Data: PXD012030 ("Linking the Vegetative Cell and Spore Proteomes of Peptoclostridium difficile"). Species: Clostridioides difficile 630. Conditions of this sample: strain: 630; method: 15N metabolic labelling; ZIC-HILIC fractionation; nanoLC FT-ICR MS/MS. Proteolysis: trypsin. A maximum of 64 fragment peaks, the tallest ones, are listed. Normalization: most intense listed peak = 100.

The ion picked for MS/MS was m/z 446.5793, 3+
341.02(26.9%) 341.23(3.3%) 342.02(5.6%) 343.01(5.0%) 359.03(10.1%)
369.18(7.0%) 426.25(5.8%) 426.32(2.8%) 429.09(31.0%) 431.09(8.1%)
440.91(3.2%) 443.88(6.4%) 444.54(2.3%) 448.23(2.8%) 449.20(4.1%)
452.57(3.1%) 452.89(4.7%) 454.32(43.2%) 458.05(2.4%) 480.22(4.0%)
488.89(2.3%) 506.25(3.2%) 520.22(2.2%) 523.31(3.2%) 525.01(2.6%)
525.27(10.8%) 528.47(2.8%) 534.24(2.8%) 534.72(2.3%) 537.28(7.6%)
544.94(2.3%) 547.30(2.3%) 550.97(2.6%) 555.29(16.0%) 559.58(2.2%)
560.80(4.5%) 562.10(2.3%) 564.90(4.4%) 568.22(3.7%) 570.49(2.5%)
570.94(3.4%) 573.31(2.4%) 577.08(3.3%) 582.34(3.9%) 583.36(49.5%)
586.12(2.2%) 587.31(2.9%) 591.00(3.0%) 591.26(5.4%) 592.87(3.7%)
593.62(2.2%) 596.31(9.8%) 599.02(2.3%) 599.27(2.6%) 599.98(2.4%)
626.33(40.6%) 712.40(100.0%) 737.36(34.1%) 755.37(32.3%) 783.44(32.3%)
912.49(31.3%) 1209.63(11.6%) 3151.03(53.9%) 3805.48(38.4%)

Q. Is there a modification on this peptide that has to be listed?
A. The answer is no.

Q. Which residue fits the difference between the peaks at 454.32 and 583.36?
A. The match is glutamate (E): gap 129.04, residue mass 129.04.

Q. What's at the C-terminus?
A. Lysine (K).

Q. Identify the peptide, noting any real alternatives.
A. RIALEEAEHAAK - 99%

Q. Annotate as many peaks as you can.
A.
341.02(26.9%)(unknown) 341.23(3.3%)(b3) 342.02(5.6%)(unknown) 343.01(5.0%)(unknown) 359.03(10.1%)(unknown)
369.18(7.0%)(y7-H2O²⁺) 426.25(5.8%)(y4) 426.32(2.8%)(a4) 429.09(31.0%)(unknown) 431.09(8.1%)(unknown)
440.91(3.2%)(unknown) 443.88(6.4%)(unknown) 444.54(2.3%)(unknown) 448.23(2.8%)(b8-NH3²⁺) 449.20(4.1%)(unknown)
452.57(3.1%)(unknown) 452.89(4.7%)(unknown) 454.32(43.2%)(b4) 458.05(2.4%)(unknown) 480.22(4.0%)(unknown)
488.89(2.3%)(unknown) 506.25(3.2%)(unknown) 520.22(2.2%)(unknown) 523.31(3.2%)(unknown) 525.01(2.6%)(unknown)
525.27(10.8%)(b9²⁺) 528.47(2.8%)(unknown) 534.24(2.8%)(unknown) 534.72(2.3%)(unknown) 537.28(7.6%)(y5-H2O)
544.94(2.3%)(unknown) 547.30(2.3%)(unknown) 550.97(2.6%)(unknown) 555.29(16.0%)(y5) 559.58(2.2%)(unknown)
560.80(4.5%)(b10²⁺) 562.10(2.3%)(unknown) 564.90(4.4%)(unknown) 568.22(3.7%)(unknown) 570.49(2.5%)(unknown)
570.94(3.4%)(unknown) 573.31(2.4%)(unknown) 577.08(3.3%)(unknown) 582.34(3.9%)(unknown) 583.36(49.5%)(b5)
586.12(2.2%)(unknown) 587.31(2.9%)(b11-H2O²⁺) 591.00(3.0%)(unknown) 591.26(5.4%)(unknown) 592.87(3.7%)(unknown)
593.62(2.2%)(unknown) 596.31(9.8%)(b11²⁺) 599.02(2.3%)(unknown) 599.27(2.6%)(unknown) 599.98(2.4%)(unknown)
626.33(40.6%)(y6) 712.40(100.0%)(b6) 737.36(34.1%)(y7-H2O) 755.37(32.3%)(y7) 783.44(32.3%)(b7)
912.49(31.3%)(b8) 1209.63(11.6%)(unknown) 3151.03(53.9%)(unknown) 3805.48(38.4%)(unknown)

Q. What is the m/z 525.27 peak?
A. The peak at m/z 525.27 comes from b9²⁺, that is, the first 9 residues (RIALEEAEH), charge 2+.